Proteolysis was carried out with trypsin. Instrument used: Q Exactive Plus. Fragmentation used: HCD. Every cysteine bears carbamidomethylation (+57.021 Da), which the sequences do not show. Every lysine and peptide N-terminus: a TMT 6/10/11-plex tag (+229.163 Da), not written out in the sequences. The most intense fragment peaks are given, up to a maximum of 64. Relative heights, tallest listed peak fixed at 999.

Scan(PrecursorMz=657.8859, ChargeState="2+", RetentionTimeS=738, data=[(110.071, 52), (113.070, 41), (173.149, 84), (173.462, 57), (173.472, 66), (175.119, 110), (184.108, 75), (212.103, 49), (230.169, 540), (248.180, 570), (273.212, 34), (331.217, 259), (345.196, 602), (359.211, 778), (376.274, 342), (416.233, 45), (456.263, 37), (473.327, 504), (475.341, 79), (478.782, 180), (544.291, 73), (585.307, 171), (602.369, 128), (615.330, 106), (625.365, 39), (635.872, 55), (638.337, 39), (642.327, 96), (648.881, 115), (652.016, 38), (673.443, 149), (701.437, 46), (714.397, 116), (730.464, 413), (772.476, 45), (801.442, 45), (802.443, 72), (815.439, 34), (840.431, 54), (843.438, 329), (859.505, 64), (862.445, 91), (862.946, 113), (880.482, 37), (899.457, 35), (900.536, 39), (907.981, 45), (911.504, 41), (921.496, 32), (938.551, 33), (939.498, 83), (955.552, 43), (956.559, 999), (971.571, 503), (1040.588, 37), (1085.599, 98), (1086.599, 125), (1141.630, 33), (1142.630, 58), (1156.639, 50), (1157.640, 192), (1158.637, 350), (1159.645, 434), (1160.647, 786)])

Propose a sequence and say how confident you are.
* NAGAAVEPK [highly likely, 85%]

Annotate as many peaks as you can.
- y1, 376.27
- y2, 473.33
- y3, 602.37
- y4, 701.44
- y5, 772.48
- y7, 900.54
- y8, 971.57
- b8, 939.50
- b8-18, 921.50
- precursor-18^2+, 648.88
- intact tag, 230.17

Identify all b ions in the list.
b8.

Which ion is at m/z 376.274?
Peak m/z 376.274 -> y1: the last residue (K), charge 1+.

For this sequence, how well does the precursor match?
Compared with the calculated m/z (657.8927), the error amounts to -10.4 ppm.